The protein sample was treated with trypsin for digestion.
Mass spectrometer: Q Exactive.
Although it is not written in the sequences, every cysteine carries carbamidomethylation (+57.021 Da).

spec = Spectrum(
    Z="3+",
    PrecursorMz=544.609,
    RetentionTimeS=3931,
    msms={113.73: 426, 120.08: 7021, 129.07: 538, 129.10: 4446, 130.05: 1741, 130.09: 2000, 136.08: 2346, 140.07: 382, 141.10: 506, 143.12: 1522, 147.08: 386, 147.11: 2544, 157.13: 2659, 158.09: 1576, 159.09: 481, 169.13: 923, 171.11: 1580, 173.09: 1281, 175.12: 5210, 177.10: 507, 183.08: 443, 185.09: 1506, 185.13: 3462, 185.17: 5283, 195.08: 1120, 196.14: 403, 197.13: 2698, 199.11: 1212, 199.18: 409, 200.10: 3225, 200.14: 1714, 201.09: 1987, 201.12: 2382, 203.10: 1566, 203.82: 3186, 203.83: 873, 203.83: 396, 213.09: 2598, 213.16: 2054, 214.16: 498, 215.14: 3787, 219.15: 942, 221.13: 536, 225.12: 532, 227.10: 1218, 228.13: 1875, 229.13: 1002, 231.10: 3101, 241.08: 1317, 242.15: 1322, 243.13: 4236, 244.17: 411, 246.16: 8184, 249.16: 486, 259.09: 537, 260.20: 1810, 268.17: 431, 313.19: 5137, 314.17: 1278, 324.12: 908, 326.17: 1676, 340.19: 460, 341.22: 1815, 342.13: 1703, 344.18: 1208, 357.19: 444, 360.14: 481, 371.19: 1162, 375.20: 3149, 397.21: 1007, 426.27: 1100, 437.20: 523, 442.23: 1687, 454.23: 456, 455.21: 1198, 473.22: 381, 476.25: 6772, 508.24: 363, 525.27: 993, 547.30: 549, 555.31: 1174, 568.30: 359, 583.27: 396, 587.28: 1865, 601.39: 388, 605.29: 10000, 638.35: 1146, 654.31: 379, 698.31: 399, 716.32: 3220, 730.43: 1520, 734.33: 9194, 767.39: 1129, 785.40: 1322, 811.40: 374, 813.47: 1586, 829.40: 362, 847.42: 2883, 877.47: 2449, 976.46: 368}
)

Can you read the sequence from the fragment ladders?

The precursor is at m/z 544.609, its charge is 3+, and its neutral mass is 1630.805 Da.

y ladder as read from the C-terminus, with water plus a proton (19.018) as the base:
y1 175.12: +156.10 = R
y2 246.16: +71.04 = A
y3 375.20: +129.04 = E
y4 476.25: +101.05 = T
y5 605.29: +129.04 = E
y6 734.33: +129.04 = E
y7 847.42: +113.09 = L/I
y8 976.46: +129.04 = E
End of the y ladder to MH+: 655.35 = a gap that this step does not resolve

b ladder from the N-terminus, baseline proton = 1.007:
b2 185.13: +184.12 = a mass that would fit A + L/I
b3 313.19: +128.06 = Q
b4 426.27: +113.08 = L/I
b5 555.31: +129.04 = E
b7 785.40: +230.09 = a mass that would fit E + T, or M + V

From b 555.31, y 976.46 and the neutral mass: 101.05 = T

These steps get as far as <184.12>QLETELEETEAR, leaving the gaps open. I and L are not distinguished.

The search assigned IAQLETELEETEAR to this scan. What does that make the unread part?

IA weighs 184.121, for the gap of 184.12.
The peptide's calculated mass is 1630.805 Da.

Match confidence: very strong, 99%
Fragment ions:
m/z 157.13: a2
m/z 158.09: y1-NH3
m/z 175.12: y1
m/z 185.13: b2
m/z 229.13: y2-NH3
m/z 246.16: y2
m/z 313.19: b3
m/z 326.17: internal LET-H2O
m/z 342.13: internal ETE-H2O
m/z 344.18: internal LET
m/z 357.19: y3-H2O
m/z 360.14: internal ETE
m/z 371.19: internal QLE
m/z 375.20: y3
m/z 426.27: b4
m/z 442.23: internal AQLE
m/z 473.22: internal LETE
m/z 476.25: y4
m/z 555.31: b5
m/z 587.28: y5-H2O
m/z 605.29: y5
m/z 638.35: b6-H2O
m/z 716.32: y6-H2O
m/z 734.33: y6
m/z 767.39: b7-H2O
m/z 785.40: b7
m/z 829.40: y7-H2O
m/z 847.42: y7
m/z 976.46: y8